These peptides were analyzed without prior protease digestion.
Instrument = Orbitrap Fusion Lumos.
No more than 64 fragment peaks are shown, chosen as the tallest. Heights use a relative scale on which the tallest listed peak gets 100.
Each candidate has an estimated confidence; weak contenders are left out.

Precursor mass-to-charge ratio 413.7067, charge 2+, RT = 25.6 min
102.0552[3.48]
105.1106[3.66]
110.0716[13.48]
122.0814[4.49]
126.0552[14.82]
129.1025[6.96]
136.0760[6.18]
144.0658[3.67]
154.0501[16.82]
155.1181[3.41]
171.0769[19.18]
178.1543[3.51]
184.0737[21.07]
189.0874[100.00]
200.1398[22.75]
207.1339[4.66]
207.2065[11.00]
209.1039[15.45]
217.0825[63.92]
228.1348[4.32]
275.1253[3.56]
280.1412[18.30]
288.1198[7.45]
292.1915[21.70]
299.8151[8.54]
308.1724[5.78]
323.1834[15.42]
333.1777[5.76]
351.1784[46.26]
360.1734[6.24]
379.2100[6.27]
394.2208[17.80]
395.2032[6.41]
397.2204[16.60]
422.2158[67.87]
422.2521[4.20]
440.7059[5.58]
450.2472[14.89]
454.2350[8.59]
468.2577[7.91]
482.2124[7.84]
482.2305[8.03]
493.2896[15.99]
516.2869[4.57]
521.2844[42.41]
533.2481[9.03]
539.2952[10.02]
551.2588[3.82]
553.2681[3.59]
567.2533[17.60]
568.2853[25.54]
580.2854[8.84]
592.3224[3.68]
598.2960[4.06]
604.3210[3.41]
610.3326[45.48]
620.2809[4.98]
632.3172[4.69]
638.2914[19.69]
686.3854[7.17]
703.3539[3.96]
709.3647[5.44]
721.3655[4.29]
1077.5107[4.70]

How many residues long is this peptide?
A total of 9 residues.

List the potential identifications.
SEAAAHAVA - secure

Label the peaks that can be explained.
397.2204 y4 | 468.2577 y5 | 539.2952 y6 | 610.3326 y7 | 217.0825 b2 | 288.1198 b3 | 567.2533 b6 | 638.2914 b7 | 379.2100 y4-18 | 721.3655 y8-18 | 275.1253 b6-18^2+ | 620.2809 b7-18 | 189.0874 a2 | 280.1412 internal-AAH | 308.1724 internal-HAV | 351.1784 internal-AAAH | 102.0552 E immonium | 110.0716 H immonium

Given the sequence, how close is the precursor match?
By calculation the m/z is 413.7063, which means an error of +0.9 ppm.